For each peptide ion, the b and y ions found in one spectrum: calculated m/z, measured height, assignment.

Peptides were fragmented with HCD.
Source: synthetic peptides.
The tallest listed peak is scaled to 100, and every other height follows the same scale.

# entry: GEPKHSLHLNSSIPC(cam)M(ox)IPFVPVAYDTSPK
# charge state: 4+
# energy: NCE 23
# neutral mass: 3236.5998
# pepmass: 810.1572
mz | Height | ion
:--- | :--- | :---
147.1128 | 1 | y1
244.1656 | 2 | y2
432.2453 | 3 | y4
489.2505 | 35 | y9^2+
499.9318 | 3 | b14^3+
500.2722 | 5 | b9^2+
538.7848 | 7 | y10^2+
547.2722 | 2 | y5
553.2753 | 7 | b15^3+
602.2872 | 21 | b16^3+
639.9818 | 15 | b17^3+
644.3256 | 4 | b12^2+
660.8453 | 50 | y12^2+
672.3328 | 8 | b18^3+
700.8677 | 88 | b13^2+
710.3356 | 6 | y6
717.3874 | 6 | y13^2+
721.3556 | 6 | b19^3+
749.3940 | 5 | b7
754.3784 | 8 | b20^3+
781.3727 | 6 | y7
829.4094 | 21 | b15^2+
830.4116 | 11 | y22^3+
870.9204 | 2 | y15^2+
880.4411 | 5 | y8
902.9271 | 56 | b16^2+
919.4468 | 5 | y16^2+
959.4691 | 92 | b17^2+
977.4938 | 100 | y9
1076.5623 | 9 | y10
1081.5297 | 9 | b19^2+
1131.0640 | 11 | b20^2+
1223.6306 | 6 | y11
1320.6835 | 68 | y12
1400.7281 | 7 | b13

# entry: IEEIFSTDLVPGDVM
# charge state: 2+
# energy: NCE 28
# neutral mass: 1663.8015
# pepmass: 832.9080
mz | Height | ion
:--- | :--- | :---
150.0583 | 4 | y1
243.1339 | 2 | b2
249.1267 | 4 | y2
372.1765 | 7 | b3
421.1751 | 1 | y4
485.2606 | 4 | b4
518.2279 | 100 | y5
617.2963 | 5 | y6
632.3290 | 4 | b5
935.4357 | 10 | b8
1048.5198 | 8 | b9
1147.5881 | 8 | b10

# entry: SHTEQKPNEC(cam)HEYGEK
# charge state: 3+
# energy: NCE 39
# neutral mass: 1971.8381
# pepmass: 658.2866
mz | Height | ion
:--- | :--- | :---
147.1128 | 18 | y1
167.0921 | 8 | y3^2+
225.0982 | 100 | b2
326.1459 | 11 | b3
333.1768 | 12 | y3
455.1885 | 6 | b4
496.2402 | 19 | y4
625.2828 | 9 | y5
631.7590 | 6 | y10^2+
762.3417 | 9 | y6
849.3523 | 7 | b14^2+
922.3723 | 8 | y7
1262.5106 | 24 | y10

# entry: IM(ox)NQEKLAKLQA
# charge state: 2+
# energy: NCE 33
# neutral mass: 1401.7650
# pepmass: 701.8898
mz | Height | ion
:--- | :--- | :---
218.1135 | 100 | y2
261.1267 | 99 | b2
331.1976 | 44 | y3
375.1697 | 25 | b3
437.2286 | 3 | b7^2+
459.2926 | 63 | y4
472.7471 | 3 | b8^2+
503.2282 | 26 | b4
514.8086 | 3 | y9^2+
530.3297 | 41 | y5
536.7946 | 29 | b9^2+
571.8300 | 40 | y10^2+
593.3367 | 43 | b10^2+
632.2708 | 25 | b5
643.4138 | 29 | y6
645.3477 | 45 | y11^2+
657.3659 | 33 | b11^2+
760.3658 | 13 | b6
771.5087 | 34 | y7
873.4499 | 29 | b7
900.5513 | 24 | y8
944.4870 | 40 | b8
1028.6099 | 7 | y9
1072.5819 | 22 | b9
1142.6528 | 37 | y10
1185.6660 | 19 | b10
1289.6882 | 2 | y11